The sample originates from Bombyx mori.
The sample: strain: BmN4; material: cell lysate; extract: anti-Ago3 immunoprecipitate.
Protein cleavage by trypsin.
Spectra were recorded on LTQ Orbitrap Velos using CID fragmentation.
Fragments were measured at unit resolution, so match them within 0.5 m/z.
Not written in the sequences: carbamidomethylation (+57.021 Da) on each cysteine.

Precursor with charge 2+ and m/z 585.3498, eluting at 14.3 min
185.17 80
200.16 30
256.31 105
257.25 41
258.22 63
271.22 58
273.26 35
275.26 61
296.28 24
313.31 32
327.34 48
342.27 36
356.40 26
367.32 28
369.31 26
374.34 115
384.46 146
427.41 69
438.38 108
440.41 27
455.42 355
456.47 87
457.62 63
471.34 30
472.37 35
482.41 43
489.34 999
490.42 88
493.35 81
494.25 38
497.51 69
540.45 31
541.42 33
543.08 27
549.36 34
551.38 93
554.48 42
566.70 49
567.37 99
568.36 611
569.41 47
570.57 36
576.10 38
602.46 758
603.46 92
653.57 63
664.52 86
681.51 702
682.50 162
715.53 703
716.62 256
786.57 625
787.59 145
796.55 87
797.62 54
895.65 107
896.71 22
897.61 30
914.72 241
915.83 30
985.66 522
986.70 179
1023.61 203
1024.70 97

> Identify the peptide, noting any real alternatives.
AIAQALIDVQK [almost certain]

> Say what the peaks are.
[(185.17, "b(2)"), (256.31, "b(3)"), (258.22, "y(2)-17"), (275.26, "y(2)"), (367.32, "b(4)-17"), (374.34, "y(3)"), (384.46, "b(4)"), (438.38, "b(5)-17"), (455.42, "b(5)"), (456.47, "b(5) isotope"), (471.34, "y(4)-18"), (472.37, "y(4)-17"), (489.34, "y(4)"), (490.42, "y(4) isotope"), (493.35, "y(9)(2+)"), (540.45, "a(6)"), (551.38, "b(6)-17"), (568.36, "b(6)"), (569.41, "b(6) isotope"), (602.46, "y(5)"), (603.46, "y(5) isotope"), (653.57, "a(7)"), (664.52, "b(7)-17"), (681.51, "b(7)"), (682.50, "b(7) isotope"), (715.53, "y(6)"), (716.62, "y(6) isotope"), (786.57, "y(7)"), (787.59, "y(7) isotope"), (796.55, "b(8)"), (797.62, "b(8) isotope"), (895.65, "b(9)"), (897.61, "y(8)-17"), (914.72, "y(8)"), (915.83, "y(8) isotope"), (985.66, "y(9)"), (986.70, "y(9) isotope"), (1023.61, "b(10)"), (1024.70, "b(10) isotope")]

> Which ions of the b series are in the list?
b2, b3, b4, b5, b6, b7, b8, b9 and b10.

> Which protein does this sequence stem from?
Protein arginine N-methyltransferase (A0A8R2C791), residues 322 to 332; the same sequence is also encoded elsewhere (other genes: 3).

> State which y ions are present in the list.
y2, y3, y4, y5, y6, y7, y8 and y9.

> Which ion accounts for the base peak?
m/z 489.34, ion y(4), the last 4 residues (DVQK), charge 1+.